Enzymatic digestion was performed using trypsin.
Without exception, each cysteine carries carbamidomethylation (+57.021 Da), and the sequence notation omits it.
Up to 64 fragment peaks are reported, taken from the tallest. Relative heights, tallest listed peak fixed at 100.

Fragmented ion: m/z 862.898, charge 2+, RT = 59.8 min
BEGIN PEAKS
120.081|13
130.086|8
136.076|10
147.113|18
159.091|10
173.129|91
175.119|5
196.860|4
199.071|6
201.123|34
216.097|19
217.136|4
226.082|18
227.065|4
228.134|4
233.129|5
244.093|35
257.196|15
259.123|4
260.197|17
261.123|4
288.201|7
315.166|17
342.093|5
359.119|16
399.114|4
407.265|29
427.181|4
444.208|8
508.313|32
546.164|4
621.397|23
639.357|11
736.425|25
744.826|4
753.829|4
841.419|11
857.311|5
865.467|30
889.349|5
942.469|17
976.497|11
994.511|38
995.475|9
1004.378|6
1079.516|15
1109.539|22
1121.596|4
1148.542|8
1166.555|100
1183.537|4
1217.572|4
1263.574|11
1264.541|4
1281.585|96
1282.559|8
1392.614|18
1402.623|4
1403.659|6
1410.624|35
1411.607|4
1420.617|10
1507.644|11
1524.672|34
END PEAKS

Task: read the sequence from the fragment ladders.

Charge 2+ and m/z 862.898 put the neutral mass of the precursor at 1723.781 Da.

y ladder as read from the C-terminus, with water plus a proton (19.018) as the base:
y1 147.113: +128.095 = K
y2 260.197: +113.084 = L/I
y3 407.265: +147.068 = F
y4 508.313: +101.048 = T
y5 621.397: +113.084 = L/I
y6 736.425: +115.028 = D
y7 865.467: +129.042 = E
y8 994.511: +129.044 = E
y9 1109.539: +115.028 = D
y10 1166.555: +57.016 = G
y11 1281.585: +115.030 = D
y12 1410.624: +129.039 = E
y13 1524.672: +114.048 = N
Final y -> MH+: 200.12 = a gap consistent with L/I + S, or T + V

b fragments, read from the N-terminus, starting with one proton (1.007):
b2 201.123: +200.116 = a gap consistent with L/I + S, or T + V
b3 315.166: +114.043 = N
b4 444.208: +129.042 = E

What the steps support is [200.116]NEDGDEEDLTFLK; they leave the rest open. L stands for leucine or isoleucine, which have the same mass.

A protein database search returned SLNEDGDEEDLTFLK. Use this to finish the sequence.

SL accounts for the 200.116 gap (calc. 200.116).
Whole peptide: calculated 1723.779 Da, measured 1723.781.

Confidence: 0.99
Fragment matches:
147.113,y(1)+
260.197,y(2)+
407.265,y(3)+
508.313,y(4)+
621.397,y(5)+
736.425,y(6)+
865.467,y(7)+
994.511,y(8)+
1109.539,y(9)+
1166.555,y(10)+
1281.585,y(11)+
1410.624,y(12)+
1524.672,y(13)+
201.123,b(2)+
315.166,b(3)+
444.208,b(4)+
130.086,y(1)-NH3+
976.497,y(8)-H2O+
1148.542,y(10)-H2O+
1263.574,y(11)-H2O+
1392.614,y(12)-H2O+
1507.644,y(13)-NH3+
753.829,y(13)-H2O++
427.181,b(4)-NH3+
173.129,a(2)+
216.097,int(NE-CO)
226.082,int(NE-H2O)
228.134,int(LN)
244.093,int(NE)
359.119,int(NED)
120.081,imm F